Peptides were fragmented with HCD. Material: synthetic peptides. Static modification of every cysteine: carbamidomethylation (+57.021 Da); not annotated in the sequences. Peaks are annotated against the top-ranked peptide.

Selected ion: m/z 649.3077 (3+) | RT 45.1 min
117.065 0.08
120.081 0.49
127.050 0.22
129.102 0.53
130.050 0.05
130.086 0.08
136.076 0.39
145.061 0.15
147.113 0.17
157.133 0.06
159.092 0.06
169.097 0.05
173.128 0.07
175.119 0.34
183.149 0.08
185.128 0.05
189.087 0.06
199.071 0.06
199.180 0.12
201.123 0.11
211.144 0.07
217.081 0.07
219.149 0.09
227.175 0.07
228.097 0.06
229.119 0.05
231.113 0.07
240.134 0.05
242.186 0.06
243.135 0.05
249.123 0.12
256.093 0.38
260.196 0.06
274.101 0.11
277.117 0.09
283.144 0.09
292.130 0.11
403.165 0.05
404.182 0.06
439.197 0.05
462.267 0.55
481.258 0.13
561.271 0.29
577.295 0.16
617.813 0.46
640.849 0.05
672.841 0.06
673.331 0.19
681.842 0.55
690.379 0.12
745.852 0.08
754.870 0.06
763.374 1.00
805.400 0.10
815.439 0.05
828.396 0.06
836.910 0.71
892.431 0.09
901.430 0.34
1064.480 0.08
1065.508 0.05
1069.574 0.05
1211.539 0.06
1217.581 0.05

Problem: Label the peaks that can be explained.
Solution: [(117.065, "a(2)"), (120.081, "immonium F"), (127.050, "b(2)-18"), (136.076, "immonium Y"), (145.061, "b(2)"), (173.128, "int(SL-28)"), (175.119, "y(1)"), (189.087, "int(SE-28)"), (199.071, "int(SE-18)"), (201.123, "int(SL)"), (217.081, "int(SE)"), (229.119, "int(DL)"), (249.123, "int(EF-28)"), (256.093, "b(3)-18"), (274.101, "b(3)"), (277.117, "int(EF)"), (292.130, "int(YQ)"), (403.165, "b(4)-18"), (439.197, "int(FYQ)"), (462.267, "y(4)"), (481.258, "y(8)^2+"), (561.271, "y(9)^2+"), (577.295, "y(5)"), (617.813, "y(10)^2+"), (672.841, "y(11)-18^2+"), (673.331, "y(11)-17^2+"), (681.842, "y(11)^2+"), (690.379, "y(6)"), (763.374, "y(12)^2+"), (805.400, "y(7)"), (828.396, "y(13)-17^2+"), (836.910, "y(13)^2+"), (892.431, "y(14)-18^2+"), (901.430, "y(14)^2+")]

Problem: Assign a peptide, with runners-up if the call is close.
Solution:
1. GSEFYQLCRDLDSSLR (confidence 0.99)

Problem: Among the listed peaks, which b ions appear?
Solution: b2 and b3.